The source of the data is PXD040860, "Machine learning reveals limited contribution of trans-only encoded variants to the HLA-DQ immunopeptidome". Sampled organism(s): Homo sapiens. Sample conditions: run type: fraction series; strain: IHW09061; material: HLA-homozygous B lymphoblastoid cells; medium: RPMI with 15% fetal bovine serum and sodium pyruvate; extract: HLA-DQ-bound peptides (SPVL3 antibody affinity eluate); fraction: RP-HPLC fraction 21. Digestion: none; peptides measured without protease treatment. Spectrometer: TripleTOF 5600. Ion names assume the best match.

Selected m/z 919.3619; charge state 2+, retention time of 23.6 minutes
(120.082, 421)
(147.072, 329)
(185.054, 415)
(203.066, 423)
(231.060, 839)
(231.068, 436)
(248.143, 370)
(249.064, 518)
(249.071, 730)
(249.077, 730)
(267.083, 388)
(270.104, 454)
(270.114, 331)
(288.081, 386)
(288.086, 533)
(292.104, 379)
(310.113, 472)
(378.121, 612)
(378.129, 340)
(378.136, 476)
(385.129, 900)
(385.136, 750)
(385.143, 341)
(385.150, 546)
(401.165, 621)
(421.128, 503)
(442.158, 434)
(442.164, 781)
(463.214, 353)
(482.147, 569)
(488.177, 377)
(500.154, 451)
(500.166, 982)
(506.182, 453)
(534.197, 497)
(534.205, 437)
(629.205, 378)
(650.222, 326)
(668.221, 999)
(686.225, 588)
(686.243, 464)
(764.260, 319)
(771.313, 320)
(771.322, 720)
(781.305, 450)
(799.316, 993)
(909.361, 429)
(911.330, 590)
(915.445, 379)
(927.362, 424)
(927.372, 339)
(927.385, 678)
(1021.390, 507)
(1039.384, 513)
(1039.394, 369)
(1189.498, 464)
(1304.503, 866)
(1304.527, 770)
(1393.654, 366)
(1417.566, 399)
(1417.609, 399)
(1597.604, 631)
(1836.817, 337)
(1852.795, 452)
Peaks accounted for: {"668.22": "b(7)-H2O", "799.32": "b(8)", "500.17": "internal-PGDDD", "1304.50": "b(12)", "231.06": "y(2)-H2O", "385.14": "internal-PGDD", "249.07": "y(2)", "771.32": "a(8)", "401.17": "internal-DDIG", "911.33": "y(8)", "686.23": "b(7)", "1039.38": "y(9)", "1021.39": "y(9)-H2O", "421.13": "y(4)", "1189.50": "b(11)", "506.18": "internal-QFDD", "781.31": "b(8)-H2O", "534.21": "y(5)", "442.16": "b(5)", "909.36": "b(9)-H2O", "120.08": "imm F", "1417.57": "b(13)", "288.08": "internal-GDD", "629.21": "internal-PGDDDE", "378.13": "internal-FDD", "927.37": "b(9)", "270.11": "internal-PGD", "764.26": "y(7)"}
Likeliest peptide: GPGDDDEIQFDDIGDDD (0.99)
Mods: none
Calculated mass: 1836.6810 Da
Bond coverage: 9 of 16
Observed mass: 1836.709 Da
Order taken from the database: G1-D5, D6-E7, G14-D15